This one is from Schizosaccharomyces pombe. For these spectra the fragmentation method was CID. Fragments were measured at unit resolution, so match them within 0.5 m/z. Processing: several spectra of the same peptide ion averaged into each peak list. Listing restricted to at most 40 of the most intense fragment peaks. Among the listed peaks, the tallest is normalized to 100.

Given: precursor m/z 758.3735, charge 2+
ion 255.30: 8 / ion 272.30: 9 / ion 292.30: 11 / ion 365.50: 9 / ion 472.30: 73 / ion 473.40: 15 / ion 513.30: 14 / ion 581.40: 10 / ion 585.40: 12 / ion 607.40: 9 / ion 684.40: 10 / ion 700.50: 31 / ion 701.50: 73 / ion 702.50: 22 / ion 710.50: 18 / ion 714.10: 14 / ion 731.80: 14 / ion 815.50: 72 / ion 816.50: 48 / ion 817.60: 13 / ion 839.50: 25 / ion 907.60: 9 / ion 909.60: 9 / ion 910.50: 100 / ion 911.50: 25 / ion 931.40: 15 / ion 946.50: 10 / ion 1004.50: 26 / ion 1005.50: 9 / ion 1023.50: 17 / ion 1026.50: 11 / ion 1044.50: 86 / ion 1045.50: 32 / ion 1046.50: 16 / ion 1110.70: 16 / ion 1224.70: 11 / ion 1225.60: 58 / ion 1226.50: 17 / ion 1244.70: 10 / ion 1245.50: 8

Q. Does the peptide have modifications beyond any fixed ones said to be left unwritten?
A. None.

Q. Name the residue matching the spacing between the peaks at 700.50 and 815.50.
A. The gap is 115.00, which matches aspartate (D), residue mass 115.03.

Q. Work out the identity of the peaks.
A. {"y2-NH3": 255.30, "y2": 272.30, "y4": 472.30, "y4 M+1": 473.40, "b5": 585.40, "y6-NH3": 684.40, "b6": 700.50, "y6": 701.50, "y6 M+1": 702.50, "b7": 815.50, "y8": 931.40, "b9-H2O": 1026.50, "b9": 1044.50, "b9 M+1": 1045.50, "b11": 1244.70, "b11 M+1": 1245.50}

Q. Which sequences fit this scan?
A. LSLRDDDNDSIPR (prob. 99%)

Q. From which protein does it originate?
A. Uncharacterized protein C119.09c (SPBC119.09c, O42901), residues 174 to 186.